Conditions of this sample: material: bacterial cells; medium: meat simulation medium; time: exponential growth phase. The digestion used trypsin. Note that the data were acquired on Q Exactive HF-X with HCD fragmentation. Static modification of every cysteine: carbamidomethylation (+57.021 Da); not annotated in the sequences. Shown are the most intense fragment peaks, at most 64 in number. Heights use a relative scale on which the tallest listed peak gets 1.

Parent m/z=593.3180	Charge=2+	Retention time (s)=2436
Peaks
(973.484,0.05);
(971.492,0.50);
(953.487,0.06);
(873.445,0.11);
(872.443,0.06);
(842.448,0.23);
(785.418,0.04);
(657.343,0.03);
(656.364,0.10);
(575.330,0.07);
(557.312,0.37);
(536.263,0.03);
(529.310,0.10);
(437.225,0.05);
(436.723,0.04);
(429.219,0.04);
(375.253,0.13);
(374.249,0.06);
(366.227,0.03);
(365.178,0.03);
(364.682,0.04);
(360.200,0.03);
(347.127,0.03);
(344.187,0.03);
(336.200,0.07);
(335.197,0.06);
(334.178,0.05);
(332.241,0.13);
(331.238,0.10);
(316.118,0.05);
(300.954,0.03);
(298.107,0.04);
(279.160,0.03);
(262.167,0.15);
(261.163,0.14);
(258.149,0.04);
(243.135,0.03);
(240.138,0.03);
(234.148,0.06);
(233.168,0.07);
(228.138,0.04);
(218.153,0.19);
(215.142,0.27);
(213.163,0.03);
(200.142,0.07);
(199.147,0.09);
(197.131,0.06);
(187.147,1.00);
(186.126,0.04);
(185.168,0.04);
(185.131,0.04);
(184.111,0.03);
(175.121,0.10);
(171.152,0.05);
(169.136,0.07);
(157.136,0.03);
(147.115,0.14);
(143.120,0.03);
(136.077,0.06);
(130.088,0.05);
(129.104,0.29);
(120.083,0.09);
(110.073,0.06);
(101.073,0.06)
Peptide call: TIEGEVPLGDR
Posterior probability: 99%
Alternatives: none close
Mods: none
Molecular formula: C50H84N14O19
Precursor mass error: +14.9 ppm
Cleavages seen: 4 of 10
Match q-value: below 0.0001
Order not shown by the fragments: T1-I2, G4-V6, P7-D10
Peak labels:
y1: 175.121
a2: 187.147
b2-H2O: 197.131
b2: 215.142
IE internal: 243.135
y5^2: 279.160
EGE-H2O internal: 298.107
EGE internal: 316.118
b3: 344.187
y5: 557.312
y8: 842.448
y9-H2O: 953.487
y9: 971.492